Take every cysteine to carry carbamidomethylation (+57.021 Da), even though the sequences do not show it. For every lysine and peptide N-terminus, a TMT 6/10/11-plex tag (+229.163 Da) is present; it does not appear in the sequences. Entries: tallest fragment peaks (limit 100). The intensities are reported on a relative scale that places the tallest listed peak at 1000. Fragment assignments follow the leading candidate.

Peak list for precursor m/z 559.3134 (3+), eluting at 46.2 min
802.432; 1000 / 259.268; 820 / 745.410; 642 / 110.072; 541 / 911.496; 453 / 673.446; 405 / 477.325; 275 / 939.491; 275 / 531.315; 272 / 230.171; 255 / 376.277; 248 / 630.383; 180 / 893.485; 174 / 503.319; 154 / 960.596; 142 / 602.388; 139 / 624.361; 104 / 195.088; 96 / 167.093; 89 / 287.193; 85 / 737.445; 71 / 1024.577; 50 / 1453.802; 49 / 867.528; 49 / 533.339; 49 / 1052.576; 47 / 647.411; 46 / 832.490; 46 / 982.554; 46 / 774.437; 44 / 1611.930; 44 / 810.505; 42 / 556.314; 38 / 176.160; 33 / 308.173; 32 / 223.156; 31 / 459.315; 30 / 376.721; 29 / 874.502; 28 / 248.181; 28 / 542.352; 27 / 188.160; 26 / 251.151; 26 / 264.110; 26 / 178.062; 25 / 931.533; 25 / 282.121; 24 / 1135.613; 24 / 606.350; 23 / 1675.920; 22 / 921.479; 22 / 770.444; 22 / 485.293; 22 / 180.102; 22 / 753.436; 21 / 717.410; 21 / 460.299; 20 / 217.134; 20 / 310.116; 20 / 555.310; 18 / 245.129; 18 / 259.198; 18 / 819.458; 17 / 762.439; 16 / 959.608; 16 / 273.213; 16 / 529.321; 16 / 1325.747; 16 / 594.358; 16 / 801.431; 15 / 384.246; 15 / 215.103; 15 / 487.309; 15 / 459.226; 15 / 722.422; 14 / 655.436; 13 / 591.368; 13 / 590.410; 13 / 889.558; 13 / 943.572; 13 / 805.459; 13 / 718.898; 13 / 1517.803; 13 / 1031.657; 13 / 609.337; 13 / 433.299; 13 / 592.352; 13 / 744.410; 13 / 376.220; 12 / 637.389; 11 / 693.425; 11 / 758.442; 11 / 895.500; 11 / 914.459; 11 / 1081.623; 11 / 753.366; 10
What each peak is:
| m/z | ion |
|---|---|
| 802.432 | b6 |
| 745.410 | b5 |
| 110.072 | H immonium |
| 911.496 | a7 |
| 673.446 | y4-CH4SO |
| 477.325 | y2 |
| 939.491 | b7 |
| 531.315 | b3 |
| 230.171 | tag ion |
| 376.277 | y1 |
| 630.383 | b4 |
| 503.319 | a3 |
| 602.388 | a4 |
| 624.361 | y3 |
| 195.088 | internal-GH |
| 167.093 | internal-GH-CO |
| 287.193 | b1 |
| 737.445 | y4 |
| 1024.577 | a8 |
| 867.528 | y6-CH4SO |
| 1052.576 | b8 |
| 982.554 | y7-CH4SO |
| 774.437 | a6 |
| 810.505 | y5-CH4SO |
| 308.173 | internal-GHL |
| 223.156 | internal-HL-CO |
| 459.315 | y2-H2O |
| 874.502 | y5 |
| 251.151 | internal-HL |
| 931.533 | y6 |
| 1135.613 | b9-CH4SO |
| 606.350 | y3-H2O |
| 1675.920 | precursor |
| 921.479 | b7-H2O |
| 460.299 | y2-NH3 |
| 217.134 | internal-PF-CO |
| 310.116 | internal-DGH |
| 245.129 | internal-PF |
| 259.198 | a1 |
| 1325.747 | y10-CH4SO |
| 384.246 | b2 |
| 215.103 | internal-VD |
| 459.226 | internal-PFVD |
| 1081.623 | y8-CH4SO |
Likeliest peptide: GPFVDGHLM[Oxidation]TK
Confidence: 0.99
Alternative assignments: none close
Chemical formula: C70[13C]8H124N16[15N]2O20S
Calculated monoisotopic mass: 1674.9169 Da
Share of listed intensity explained: 74%
Bonds covered: 10 of 10
Source protein: Small ribosomal subunit protein uS19 (rpsS, P21476)

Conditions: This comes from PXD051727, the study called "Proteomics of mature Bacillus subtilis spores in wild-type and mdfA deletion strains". The sample analysed here came from Bacillus subtilis PY79. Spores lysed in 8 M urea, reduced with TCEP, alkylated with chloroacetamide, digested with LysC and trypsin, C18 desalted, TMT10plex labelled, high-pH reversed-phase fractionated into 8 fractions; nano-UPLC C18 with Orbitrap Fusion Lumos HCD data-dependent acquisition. Sample details: strain: PY79; material: mature spores; extract: high pH reversed-phase peptide fraction; fraction: 5. Proteolysis: trypsin.